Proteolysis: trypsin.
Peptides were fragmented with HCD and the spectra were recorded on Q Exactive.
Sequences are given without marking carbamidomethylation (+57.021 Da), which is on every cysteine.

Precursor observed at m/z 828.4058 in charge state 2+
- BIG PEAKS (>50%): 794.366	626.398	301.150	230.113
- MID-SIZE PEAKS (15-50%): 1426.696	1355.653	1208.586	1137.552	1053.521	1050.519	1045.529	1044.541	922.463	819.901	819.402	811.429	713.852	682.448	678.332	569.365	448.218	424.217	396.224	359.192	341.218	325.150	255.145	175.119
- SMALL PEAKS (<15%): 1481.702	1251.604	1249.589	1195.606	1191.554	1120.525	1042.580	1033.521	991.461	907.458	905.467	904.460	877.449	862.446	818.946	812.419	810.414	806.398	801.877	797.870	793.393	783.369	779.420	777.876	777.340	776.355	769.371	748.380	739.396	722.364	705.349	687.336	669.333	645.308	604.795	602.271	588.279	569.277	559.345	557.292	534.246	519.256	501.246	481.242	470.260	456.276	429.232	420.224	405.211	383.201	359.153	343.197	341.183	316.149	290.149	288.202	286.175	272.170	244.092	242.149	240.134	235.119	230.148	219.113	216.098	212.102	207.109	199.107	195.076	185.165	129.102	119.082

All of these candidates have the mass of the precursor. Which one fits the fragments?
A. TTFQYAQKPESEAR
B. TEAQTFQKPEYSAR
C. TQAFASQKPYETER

C. Matched ions (b and y): 3 for A, 3 for B and 22 for C.

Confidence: confident, 99%
Fragment assignments: 175.119 -> y1 +R | 405.211 -> y3 +TE | 534.246 -> y4 +E | 794.366 -> y6 +PY | 922.463 -> y7 +K | 1050.519 -> y8 +Q | 1137.552 -> y9 +S | 569.277 -> y9²⁺ | 1208.586 -> y10 +A | 604.795 -> y10²⁺ | 1355.653 -> y11 +F | 678.332 -> y11²⁺ | 1426.696 -> y12 +A | 713.852 -> y12²⁺ | 777.876 -> y13²⁺ +Q | 230.113 -> b2 +TQ | 301.150 -> b3 +A | 448.218 -> b4 +F | 519.256 -> b5 +A | 862.446 -> b8 +SQK | 1251.604 -> b11 +PYE | 1481.702 -> b13 +TE | 776.355 -> y6-H2O | 777.340 -> y6-NH3 | 904.460 -> y7-H2O | 1120.525 -> y9-NH3 | 1191.554 -> y10-NH3 | 669.333 -> y11-H2O²⁺ | 769.371 -> y13-NH3²⁺ | 212.102 -> b2-H2O | 501.246 -> b5-H2O | 588.279 -> b6-H2O | 420.224 -> a4 | 819.402 -> prec-H2O²⁺ | 216.098 -> internal SQ | 219.113 -> internal AF | 290.149 -> internal AFA | 819.901 -> prec-H2O²⁺ isotope